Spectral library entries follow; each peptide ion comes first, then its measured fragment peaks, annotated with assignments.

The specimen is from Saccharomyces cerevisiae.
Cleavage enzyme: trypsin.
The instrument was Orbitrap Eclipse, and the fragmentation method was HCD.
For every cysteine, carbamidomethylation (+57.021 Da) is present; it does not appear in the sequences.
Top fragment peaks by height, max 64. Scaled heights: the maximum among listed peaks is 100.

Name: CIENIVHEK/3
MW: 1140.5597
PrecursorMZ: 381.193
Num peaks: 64
155.117 10
156.076 33
157.133 12
159.076 41
161.037 19
173.127 32
175.118 16
181.096 11
181.623 9
181.640 15
183.112 10
185.127 18
187.070 22
197.128 14
200.139 12
201.105 9
201.123 18
207.112 9 y3++
215.138 22
217.135 8
218.149 12
226.081 13
229.099 38
230.080 11
237.133 17
240.135 8
243.133 11
244.093 11
246.126 100 a2
249.098 8
258.144 23 y2-H2O
260.196 32
267.108 40
274.121 26 b2
276.155 21 y2
285.118 9
314.170 22
339.168 9
348.188 19
366.176 14 internal VHE
372.233 9
395.200 9 y3-H2O
403.162 15 b3
413.213 73 y3
425.721 13 y7-H2O++
450.246 16
460.275 25
461.275 52
494.268 9 y4-H2O
499.196 10 b4-H2O
500.191 9
512.280 39 y4
517.206 23 b4
520.253 13
533.282 13
560.338 10
561.340 10
573.360 19
574.360 89
625.364 11 y5
649.296 30
661.382 37
739.403 10 y6
750.381 11
Est. probability: 0.99

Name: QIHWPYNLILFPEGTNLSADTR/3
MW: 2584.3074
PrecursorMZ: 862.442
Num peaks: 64
181.626 9
181.646 7
183.148 4
227.101 3 internal PE
240.097 3
252.572 3
255.031 2
262.448 3
265.262 2
274.002 3
276.166 29 y2
379.207 5 b3
456.280 10
461.718 4 b7-NH3++
470.227 12 b7++
470.387 3
489.890 3
512.771 10
517.764 3 b8-H2O++
518.259 8 b8-NH3++
526.768 27 b8++
547.282 3 b4-H2O
549.264 9 y5
550.282 3
565.286 10 b4
569.317 5
571.768 3 y11-H2O++
574.305 4 b9-H2O++
580.780 26 y11++
583.313 8 b9++
606.824 4
612.294 4 internal PEGTNL
654.315 10 y12++
655.342 3
662.344 3 b5
749.046 4
776.395 5 y7
842.439 3
877.436 3 y8
885.395 4
922.455 5
934.458 17 y9
939.448 12 b7
1032.480 3
1035.508 6 b8-NH3
1052.528 25 b8
1063.497 10 y10
1098.551 3
1123.077 3
1142.544 5 y11-H2O
1143.522 4 y11-NH3
1147.602 4 b9-H2O
1148.598 8 b9-NH3
1160.551 100 y11
1165.612 16 b9
1173.096 4
1212.636 4
1213.639 6
1261.675 6 b10-NH3
1278.699 14 b10
1307.616 20 y12
1420.709 14 y13
1422.729 4
1425.763 11 b11
Est. probability: 0.99

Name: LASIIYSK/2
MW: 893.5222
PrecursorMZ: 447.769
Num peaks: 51
157.133 37 a2
172.606 6
173.127 11
181.635 27
185.055 47
185.127 22 b2
186.124 7
201.123 19
203.066 30
204.133 37
207.113 24
223.154 38
227.173 8
231.060 37
234.144 22 y2
235.108 8
249.098 7
249.159 27
251.149 26
254.150 10 b3-H2O
272.159 15 b3
275.170 67
277.153 20
298.138 10
303.204 17
314.207 16 internal SII
316.149 8
344.145 12
346.223 7
364.236 6
383.241 7
383.953 7
385.246 7 b4
388.254 66
390.237 9 internal IIY
397.208 37 y3
405.210 7
461.200 8
510.290 40 y4
551.317 100
559.331 8
623.372 8 y5
644.397 35
649.364 13
660.394 19
664.400 51
710.406 62 y6
723.797 7
757.476 16
763.429 9 y7-H2O
781.441 33 y7
Est. probability: 0.99

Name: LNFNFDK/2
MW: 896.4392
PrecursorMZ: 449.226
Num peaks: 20
173.388 15
181.641 64
183.112 46
194.405 15
199.179 21
211.107 45 b2-NH3
221.718 17
228.133 24 b2
262.115 36
279.686 17
303.724 17
362.995 18
409.209 46 y3
523.252 32 y4
639.015 20
655.374 20
670.317 79 y5
721.771 21
767.334 57 y6-NH3
784.359 100 y6
Est. probability: 0.99